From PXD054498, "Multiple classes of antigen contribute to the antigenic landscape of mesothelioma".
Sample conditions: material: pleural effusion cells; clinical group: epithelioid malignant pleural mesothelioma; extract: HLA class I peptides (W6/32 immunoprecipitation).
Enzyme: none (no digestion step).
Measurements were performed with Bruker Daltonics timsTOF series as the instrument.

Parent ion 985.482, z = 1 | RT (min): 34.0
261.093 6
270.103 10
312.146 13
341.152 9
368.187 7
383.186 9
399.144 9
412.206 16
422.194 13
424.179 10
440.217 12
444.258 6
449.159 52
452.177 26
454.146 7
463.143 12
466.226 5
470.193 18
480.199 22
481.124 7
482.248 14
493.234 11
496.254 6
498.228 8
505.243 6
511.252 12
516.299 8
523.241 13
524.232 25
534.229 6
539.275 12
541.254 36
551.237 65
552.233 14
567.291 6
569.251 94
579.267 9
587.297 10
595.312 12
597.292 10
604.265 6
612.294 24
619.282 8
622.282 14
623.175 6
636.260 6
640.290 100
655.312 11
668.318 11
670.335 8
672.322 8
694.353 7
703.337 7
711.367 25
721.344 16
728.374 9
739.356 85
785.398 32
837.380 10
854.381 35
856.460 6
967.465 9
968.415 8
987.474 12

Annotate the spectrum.
* 270.103 = int(GPD)
* 383.186 = int(PDVA)
* 399.144 = int(EGPD)
* 452.177 = b5-H2O
* 516.299 = y5
* 541.254 = a6
* 551.237 = b6-H2O
* 552.233 = b6-H2O isotope
* 569.251 = b6
* 597.292 = int(PDVAVD)
* 612.294 = a7
* 622.282 = b7-H2O
* 640.290 = b7
* 711.367 = a8
* 721.344 = b8-H2O
* 728.374 = y7
* 739.356 = b8
* 785.398 = y8
* 854.381 = b9
* 967.465 = precursor-H2O

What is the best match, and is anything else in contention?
{"AEGPDVAVDL": "99%"}